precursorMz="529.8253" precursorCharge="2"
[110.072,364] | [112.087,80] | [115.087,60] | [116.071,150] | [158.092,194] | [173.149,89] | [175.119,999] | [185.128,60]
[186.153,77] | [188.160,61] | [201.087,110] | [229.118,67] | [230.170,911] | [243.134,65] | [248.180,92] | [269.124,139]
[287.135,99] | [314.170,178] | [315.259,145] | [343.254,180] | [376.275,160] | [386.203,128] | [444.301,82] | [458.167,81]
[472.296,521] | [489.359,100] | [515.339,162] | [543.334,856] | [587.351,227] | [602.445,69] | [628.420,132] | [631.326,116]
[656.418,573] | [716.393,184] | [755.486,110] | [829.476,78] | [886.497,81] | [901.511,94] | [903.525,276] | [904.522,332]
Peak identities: 175.119: y1; 587.351: y5; 716.393: y6; 343.254: b1; 472.296: b2; 543.334: b3; 656.418: b4; 755.486: b5; 158.092: y1-NH3; 287.135: y2-NH3; 386.203: y3-NH3; 315.259: a1; 444.301: a2; 515.339: a3; 628.420: a4; 185.128: internal AI; 201.087: internal EA; 229.118: internal VE; 314.170: internal EAI; 112.087: Imm-R-NH3; 230.170: whole tag
Match: (tmt)-LEAIVER [very strong, 99%]
PTMs: a TMT 6/10/11-plex tag on the N-terminus
Molecular formula: C44[13C]4H84N11[15N]O14
Calculated monoisotopic mass: 1057.6334 Da
Cleavages seen: 6 of 6
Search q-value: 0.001

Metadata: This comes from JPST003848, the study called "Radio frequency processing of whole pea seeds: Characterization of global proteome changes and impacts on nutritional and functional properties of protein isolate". Organism(s): Lathyrus oleraceus subsp. oleraceus. Sample details: material: seed protein isolate. Protein cleavage by trypsin. Mass spectrometer Q Exactive, fragmentation HCD.